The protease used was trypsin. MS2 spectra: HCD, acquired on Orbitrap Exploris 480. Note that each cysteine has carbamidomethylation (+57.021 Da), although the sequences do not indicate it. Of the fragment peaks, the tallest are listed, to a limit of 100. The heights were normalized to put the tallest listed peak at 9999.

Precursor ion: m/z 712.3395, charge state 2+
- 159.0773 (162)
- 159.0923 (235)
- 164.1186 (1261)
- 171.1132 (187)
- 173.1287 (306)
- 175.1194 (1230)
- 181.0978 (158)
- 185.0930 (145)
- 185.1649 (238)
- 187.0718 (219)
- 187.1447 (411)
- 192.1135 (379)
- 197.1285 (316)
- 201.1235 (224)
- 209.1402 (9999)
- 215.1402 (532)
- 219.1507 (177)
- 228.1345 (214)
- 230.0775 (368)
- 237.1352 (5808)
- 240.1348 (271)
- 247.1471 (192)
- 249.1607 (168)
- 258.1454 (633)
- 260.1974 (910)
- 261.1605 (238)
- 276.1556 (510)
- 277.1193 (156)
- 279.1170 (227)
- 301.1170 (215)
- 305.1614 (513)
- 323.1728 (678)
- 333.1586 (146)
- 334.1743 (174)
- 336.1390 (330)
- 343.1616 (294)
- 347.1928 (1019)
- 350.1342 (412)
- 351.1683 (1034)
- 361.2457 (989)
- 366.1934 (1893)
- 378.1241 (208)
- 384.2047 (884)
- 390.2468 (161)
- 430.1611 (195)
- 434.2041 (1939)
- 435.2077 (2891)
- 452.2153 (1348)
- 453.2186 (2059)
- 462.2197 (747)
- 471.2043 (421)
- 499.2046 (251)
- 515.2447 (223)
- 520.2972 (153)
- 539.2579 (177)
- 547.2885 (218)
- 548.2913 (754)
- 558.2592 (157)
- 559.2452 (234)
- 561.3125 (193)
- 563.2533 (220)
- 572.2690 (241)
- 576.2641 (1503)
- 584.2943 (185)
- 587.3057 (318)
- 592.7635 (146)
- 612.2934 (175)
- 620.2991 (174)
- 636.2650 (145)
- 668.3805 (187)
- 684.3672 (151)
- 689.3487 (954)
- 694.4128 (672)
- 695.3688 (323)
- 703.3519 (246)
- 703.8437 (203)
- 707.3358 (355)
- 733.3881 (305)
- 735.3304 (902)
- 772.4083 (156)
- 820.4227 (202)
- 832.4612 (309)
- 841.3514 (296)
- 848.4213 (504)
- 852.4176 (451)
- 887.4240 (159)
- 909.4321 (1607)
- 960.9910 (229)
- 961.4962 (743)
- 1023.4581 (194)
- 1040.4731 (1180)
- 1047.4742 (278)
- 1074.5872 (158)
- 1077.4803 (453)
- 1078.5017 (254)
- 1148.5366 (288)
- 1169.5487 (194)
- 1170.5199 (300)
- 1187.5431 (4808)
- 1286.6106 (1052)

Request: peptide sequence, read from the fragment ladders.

In neutral form, the 2+ precursor at m/z 712.3395 has a mass of 1422.664 Da.

y series from the C-terminal end, starting value H2O + H+ (19.018):
y2 276.1556: +257.1378 = possibly E + K, or R + T
y3 347.1928: +71.0372 = A
y4 462.2197: +115.0269 = D
y5 576.2641: +114.0444 = N
y6 689.3487: +113.0846 = L/I
y7 852.4176: +163.0689 = Y
y8 909.4321: +57.0145 = G
y9 1040.4731: +131.0410 = M
y10 1187.5431: +147.0700 = F
y11 1286.6106: +99.0675 = V
Taking the last y ion from MH+ leaves 137.06 = H

b series, reading in from the N-terminus, initial value a proton (1.007):
b2 237.1352: +236.1279 = possibly H + V
b3 384.2047: +147.0695 = F
b4 515.2447: +131.0400 = M
b5 572.2690: +57.0243 = G
b6 735.3304: +163.0614 = Y
b7 848.4213: +113.0909 = L/I
b9 1077.4803: +229.0590 = possibly D + N
From the final b ion to the full peptide (MH+, water subtracted): 328.18 = residues left unassigned

These steps get as far as HVFMGYLNDA<257.1378>, leaving the gaps open. L stands for leucine or isoleucine, which have the same mass.

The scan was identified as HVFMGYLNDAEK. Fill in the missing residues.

EK accounts for the 257.1378 gap (calc. 257.138).
The peptide's calculated mass is 1422.660 Da.

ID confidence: 99%
Peaks accounted for:
- 209.1402: a2
- 237.1352: b2
- 1187.5431: y10
- 435.2077: int. VFMG
- 366.1934: b3-18
- 909.4321: y8
- 576.2641: y5
- 1040.4731: y9
- 1286.6106: y11
- 347.1928: y3
- 689.3487: y6
- 735.3304: b6
- 384.2047: b3
- 462.2197: y4
- 258.1454: y2-18
- 276.1556: y2
- 848.4213: b7
- 1077.4803: b9
- 852.4176: y7
- 230.0775: int. ND
- 707.3358: a6
- 336.1390: int. FMG
- 1170.5199: y10-17
- 343.1616: int. LND
- 499.2046: int. FMGY
- 572.2690: b5
- 279.1170: int. FM
- 515.2447: b4
- 187.0718: int. DA
- 301.1170: int. NDA
- 228.1345: int. LN
- 820.4227: a7
- 430.1611: int. NDAE
- 1023.4581: y9-17
- 247.1471: int. VF
- 219.1507: int. VF-28
- 334.1743: int. GYL
- 159.0773: int. DA-28
- 558.2592: y5-18